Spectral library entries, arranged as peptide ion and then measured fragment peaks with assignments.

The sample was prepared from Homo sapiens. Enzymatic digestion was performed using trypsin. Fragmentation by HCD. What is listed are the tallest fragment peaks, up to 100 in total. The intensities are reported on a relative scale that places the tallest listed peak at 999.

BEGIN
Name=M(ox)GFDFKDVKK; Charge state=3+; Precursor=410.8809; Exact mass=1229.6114
(120.0821,414) (imm F)
(129.1036,999) (y1-H2O)
(130.0876,150) (y1-NH3)
(141.0672,14) (b2-CH4SO)
(147.1142,216) (y1)
(171.1507,28)
(177.0712,24) (a2)
(177.1041,62) (int GF-CO)
(187.1099,23)
(187.6434,164) (y3++)
(201.1252,52)
(205.0665,60) (b2)
(205.0991,31) (int GF)
(215.0836,113)
(228.1731,42) (int VK)
(231.1504,12)
(235.1094,39) (int FD-CO)
(243.0795,42)
(245.1572,23) (y4++)
(246.1830,42)
(250.9901,56)
(257.1996,46) (y2-H2O)
(258.1827,14) (y2-NH3)
(260.1416,57)
(263.1046,42) (int FD)
(272.1265,11)
(275.2101,116) (y2)
(276.1726,71) (int FK)
(288.1371,34) (b3-CH4SO)
(300.1992,24) (y5-H2O++)
(300.6934,35) (y5-NH3++)
(309.2045,61) (y5++)
(320.1268,45) (int GFD)
(327.0808,26)
(330.1114,50)
(343.1992,46) (int KDV)
(352.1360,50) (b3)
(369.1281,52)
(371.1960,22)
(373.7352,126) (y6-H2O++)
(374.2793,130) (y3)
(374.5294,83)
(377.8688,10)
(382.7401,613) (y6++)
(383.2011,15)
(383.5440,98)
(383.8782,116)
(389.5482,437) (prec-CH4SO+++)
(391.2001,67) (int DFK)
(397.1828,45)
(399.2033,26)
(403.1647,542) (b4-CH4SO)
(405.2059,31) (prec-NH3+++)
(405.5397,33) (prec-NH3+++ M+1)
(431.2483,10) (y7-H2O++)
(440.2544,70) (y7++)
(446.7183,12)
(450.1364,109)
(467.1617,105) (b4)
(471.2961,85) (y4-H2O)
(487.7539,34)
(489.3077,354) (y4)
(490.2598,22)
(506.2298,14) (int DFKD)
(510.7688,48)
(511.2634,38)
(513.7893,61) (y8++)
(519.7704,42)
(522.2372,45)
(533.3027,12)
(533.7928,12)
(538.2856,11)
(538.7892,12)
(542.2999,104) (y9++)
(547.2935,60)
(550.2344,79) (b5-CH4SO)
(561.2915,13)
(575.2860,11)
(598.3503,10)
(605.2949,40)
(607.3552,42)
(617.4050,102) (y5)
(618.3976,45)
(636.3774,45)
(710.3201,32)
(720.3090,40)
(721.4113,26)
(721.9109,35)
(733.3919,12)
(748.3016,47)
(764.4688,23) (y6)
(793.3569,27) (b7-CH4SO)
(794.3720,11)
(809.3923,14)
(819.3698,10)
(879.5070,33) (y7)
(880.4883,12)
(893.4144,21)
(965.4752,13)
END
Assignment confidence: 0.99

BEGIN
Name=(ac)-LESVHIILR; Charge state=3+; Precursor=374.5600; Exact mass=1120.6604
(102.0542,33) (imm E)
(107.4605,11)
(110.0712,502) (imm H)
(110.0960,14)
(120.0805,14)
(126.0541,11)
(128.1070,999) (a1)
(129.1017,19)
(131.5559,10)
(136.0756,67)
(144.0655,20)
(147.1133,19)
(149.8606,11)
(153.5072,11)
(156.1122,11)
(159.1130,101) (int SV-CO)
(159.9897,10)
(175.1190,144) (y1)
(176.7371,12)
(187.1075,12) (int SV)
(189.0857,31) (int ES-CO)
(199.0704,35) (int ES-H2O)
(199.1788,31) (int II-CO)
(199.7754,14)
(201.0858,14)
(209.1389,19) (int VH-CO)
(211.1431,26)
(212.4880,13)
(213.1246,14)
(217.0821,71) (int ES)
(220.1065,12)
(223.1543,56) (int HI-CO)
(227.1755,37) (int II)
(231.7144,12)
(237.1341,24) (int VH)
(241.0822,13)
(244.1654,70)
(249.1598,22)
(251.1497,35) (int HI)
(257.1501,68) (a2)
(271.1758,55) (y2-NH3)
(277.1588,11)
(285.1451,54) (b2)
(288.2035,144) (y2)
(290.6583,36)
(298.1390,13)
(304.6559,62) (b5++)
(323.5756,11)
(324.1667,64) (int SVH)
(326.2188,450) (y5++)
(345.9670,11)
(354.1662,85) (b3-H2O)
(372.1771,72) (b3)
(384.2651,20) (y3-NH3)
(398.7187,12)
(401.2871,456) (y3)
(403.8994,12)
(407.2052,33)
(419.2686,166) (y7++)
(425.2175,31)
(435.1995,45)
(448.6145,15)
(453.2023,52)
(472.2733,23)
(474.7849,185) (y8-H2O++)
(483.7900,207) (y8++)
(505.9048,12)
(514.3710,565) (y4)
(520.2968,12)
(524.3614,19)
(536.3244,24)
(548.2847,15)
(566.2960,14)
(585.3651,22)
(608.2988,46) (b5)
(619.5781,15)
(651.4287,287) (y5)
(651.9143,13)
(750.5089,43)
(792.4649,14)
(837.5402,38)
(852.5303,14)
(902.1218,12)
(917.6594,13)
END
Assignment confidence: 0.99